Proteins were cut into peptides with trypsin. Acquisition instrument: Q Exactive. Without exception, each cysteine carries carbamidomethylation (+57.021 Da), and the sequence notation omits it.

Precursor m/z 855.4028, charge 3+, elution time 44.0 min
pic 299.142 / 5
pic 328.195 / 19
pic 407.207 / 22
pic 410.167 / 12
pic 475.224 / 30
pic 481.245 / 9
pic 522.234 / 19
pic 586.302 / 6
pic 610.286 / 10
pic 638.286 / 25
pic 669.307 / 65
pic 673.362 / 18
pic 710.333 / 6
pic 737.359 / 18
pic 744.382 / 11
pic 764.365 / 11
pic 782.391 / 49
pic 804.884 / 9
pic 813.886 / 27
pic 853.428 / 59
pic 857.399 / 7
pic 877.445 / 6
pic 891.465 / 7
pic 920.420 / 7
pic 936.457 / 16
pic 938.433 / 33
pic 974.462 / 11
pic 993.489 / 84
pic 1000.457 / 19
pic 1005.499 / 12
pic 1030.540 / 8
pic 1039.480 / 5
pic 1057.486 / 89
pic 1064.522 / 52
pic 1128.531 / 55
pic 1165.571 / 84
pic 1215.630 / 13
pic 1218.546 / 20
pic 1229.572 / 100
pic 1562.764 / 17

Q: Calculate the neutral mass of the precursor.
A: 2563.187 Da [(m/z − 1.00728) × 3].

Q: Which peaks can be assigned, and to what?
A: y3 (407.207), b4 (475.224), y4 (522.234), b5 (638.286), y5 (669.307), b6-CH4SO (673.362), b6 (737.359), y6 (782.391), y16-H2O++ (804.884), y16++ (813.886), y7 (853.428), y17++ (857.399), b8-H2O (920.420), b8 (938.433), y9-CH4SO (993.489), y8 (1000.457), y9-H2O (1039.480), y9 (1057.486), y10-CH4SO (1064.522), y10 (1128.531), y11-CH4SO (1165.571), b12-H2O (1218.546), y11 (1229.572), y16-CH4SO (1562.764)

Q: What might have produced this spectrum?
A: DIVM(ox)YVNSPGGSVTAGM(ox)AIFDTMR
Confidence in the match: firm
Not ruled out: none

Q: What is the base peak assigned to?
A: The m/z 1229.572 peak is y11, meaning the last 11 residues (TAGMAIFDTMR), charge 1+.

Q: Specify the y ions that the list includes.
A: y3, y4, y5, y6, y7, y8, y9, y10, y11, y16 and y17.

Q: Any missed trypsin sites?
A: No missed cleavages.